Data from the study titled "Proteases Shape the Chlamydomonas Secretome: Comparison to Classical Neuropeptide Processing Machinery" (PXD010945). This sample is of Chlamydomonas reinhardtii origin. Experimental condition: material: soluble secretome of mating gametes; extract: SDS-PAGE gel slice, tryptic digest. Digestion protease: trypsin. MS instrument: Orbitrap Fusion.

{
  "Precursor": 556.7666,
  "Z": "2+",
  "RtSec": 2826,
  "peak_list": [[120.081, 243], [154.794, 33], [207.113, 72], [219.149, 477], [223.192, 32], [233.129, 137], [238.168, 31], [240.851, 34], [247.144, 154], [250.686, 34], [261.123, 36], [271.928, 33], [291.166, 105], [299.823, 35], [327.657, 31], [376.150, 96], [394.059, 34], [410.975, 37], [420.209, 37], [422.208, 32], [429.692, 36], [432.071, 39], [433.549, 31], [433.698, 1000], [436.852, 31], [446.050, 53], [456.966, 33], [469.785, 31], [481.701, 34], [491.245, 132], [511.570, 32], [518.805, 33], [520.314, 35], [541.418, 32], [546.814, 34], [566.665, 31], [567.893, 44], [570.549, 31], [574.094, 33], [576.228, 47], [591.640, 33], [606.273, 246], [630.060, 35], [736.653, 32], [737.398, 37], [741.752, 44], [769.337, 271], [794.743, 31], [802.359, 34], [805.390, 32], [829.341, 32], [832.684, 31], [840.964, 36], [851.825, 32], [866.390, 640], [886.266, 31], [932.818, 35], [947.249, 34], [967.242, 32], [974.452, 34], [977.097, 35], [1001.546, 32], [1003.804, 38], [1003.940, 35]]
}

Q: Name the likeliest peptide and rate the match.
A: FVPYDAESGK
Posterior probability: 99%
Also possible: nothing close

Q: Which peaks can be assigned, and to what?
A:
433.698 y8^2
866.390 y8
219.149 a2
769.337 y7
606.273 y6
120.081 F immonium
247.144 b2
233.129 internal-PY-CO
491.245 y5
291.166 y3
376.150 internal-PYD
576.228 internal-PYDAE
420.209 y4
261.123 internal-PY

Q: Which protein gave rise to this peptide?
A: Uncharacterized protein (CHLRE_12g510400v5, A8IKN8), residues 191 to 200.

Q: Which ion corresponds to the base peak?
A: The signal at m/z 433.698 is annotated y8^2: the last 8 residues (PYDAESGK), charge 2+.